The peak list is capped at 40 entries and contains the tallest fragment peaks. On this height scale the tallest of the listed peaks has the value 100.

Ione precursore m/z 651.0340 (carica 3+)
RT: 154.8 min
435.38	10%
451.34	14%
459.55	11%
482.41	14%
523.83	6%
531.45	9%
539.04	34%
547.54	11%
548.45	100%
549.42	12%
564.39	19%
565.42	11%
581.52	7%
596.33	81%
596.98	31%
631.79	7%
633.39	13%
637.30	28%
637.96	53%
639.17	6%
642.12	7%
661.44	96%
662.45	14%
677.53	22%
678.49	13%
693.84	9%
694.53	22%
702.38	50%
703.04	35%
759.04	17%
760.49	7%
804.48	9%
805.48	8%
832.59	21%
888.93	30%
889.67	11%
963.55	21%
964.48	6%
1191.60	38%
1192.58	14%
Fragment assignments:
451.34: y1
547.54: y2-NH3
564.39: y2
637.96: b10++
677.53: y3
678.49: y3 isotope
694.53: b11++
702.38: y9++
832.59: y11++
889.67: y12++
Best match: [+42.0106]-MNNFILLEEQLIK[+304.2071]
Match probability: 0.85
Runners-up: [+304.2071]-LEEQLENLIEFIR at M+1, 0.10
Calculated monoisotopic mass: 1950.0821 Da
Error: -1.0 ppm
Matched intensity: 25%
Cleavages seen: 6 of 12
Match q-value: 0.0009
From protein: Tyrosine-protein kinase ITK/TSK (ITK, Q08881)
Position in protein: 1-13
Species: Homo sapiens
Precursor neutral mass: 1950.080 Da

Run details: Taxonomy: Homo sapiens. HEK293T cells were subjected to Torin1 treatment or withdrawal of single amino acids, and newly synthesized proteins were labelled with azidohomoalanine, enriched on streptavidin and quantified by TMTpro 16plex. Digested with trypsin. Setup: Orbitrap Fusion Lumos, CID. The fragment scans are low resolution (about ±0.5 m/z).